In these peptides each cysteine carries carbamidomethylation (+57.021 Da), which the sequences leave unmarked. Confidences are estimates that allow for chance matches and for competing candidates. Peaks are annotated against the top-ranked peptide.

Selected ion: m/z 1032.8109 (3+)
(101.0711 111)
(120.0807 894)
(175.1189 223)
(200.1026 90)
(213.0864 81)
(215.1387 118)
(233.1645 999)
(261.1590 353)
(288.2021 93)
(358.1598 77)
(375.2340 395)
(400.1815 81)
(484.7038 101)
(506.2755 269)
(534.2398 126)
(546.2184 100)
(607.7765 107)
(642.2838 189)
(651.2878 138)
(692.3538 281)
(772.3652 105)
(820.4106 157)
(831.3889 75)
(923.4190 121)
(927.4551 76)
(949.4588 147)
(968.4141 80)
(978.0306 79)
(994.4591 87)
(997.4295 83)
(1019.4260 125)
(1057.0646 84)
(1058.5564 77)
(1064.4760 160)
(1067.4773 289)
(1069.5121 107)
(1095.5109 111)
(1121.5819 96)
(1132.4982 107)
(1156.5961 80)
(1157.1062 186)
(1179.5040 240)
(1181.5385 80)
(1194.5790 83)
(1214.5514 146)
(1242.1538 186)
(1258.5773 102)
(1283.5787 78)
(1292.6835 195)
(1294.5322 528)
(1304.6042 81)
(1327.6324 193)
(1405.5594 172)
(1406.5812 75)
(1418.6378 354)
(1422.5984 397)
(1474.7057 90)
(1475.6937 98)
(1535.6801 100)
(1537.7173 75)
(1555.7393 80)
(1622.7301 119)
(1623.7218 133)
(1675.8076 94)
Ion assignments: y1 +R at 175.1189, y2 +L at 288.2021, y3 +S at 375.2340, y4 +M at 506.2755, y5 +W at 692.3538, y6 +Q at 820.4106, y7 +E at 949.4588, y8 +D at 1064.4760, y9 +D at 1179.5040, y10 +D at 1294.5322, y11 +Q at 1422.5984, y12 +L at 1535.6801, y13 +S at 1622.7301, y24++ at 1418.6378, b2 +FL at 261.1590, b7 at 831.3889, b12 at 1327.6324, b13 +F at 1474.7057, y11-NH3 at 1405.5594, b14-H2O++ at 772.3652, a2 at 233.1645, int(PD) at 213.0864, int(NEGV) at 400.1815, imm(Q) at 101.0711, imm(F) at 120.0807, y13 iso1 at 1623.7218
Peptide candidates:
1. FLPDSDRPNEGVFSLQDDDEQWMSLR | 99%
Chemical formula: C134H198N36O47S | Backbone bonds with an ion: 16 of 25 | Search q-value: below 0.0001 | Measured neutral mass: 3095.411 Da | Residues whose order the peaks leave open: F1-L2, P3-R7, P8-V12

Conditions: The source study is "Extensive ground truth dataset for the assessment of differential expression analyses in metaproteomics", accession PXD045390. Peptides were generated by digestion with trypsin. The instrument in this experiment was Orbitrap Exploris 480; ions were fragmented by HCD.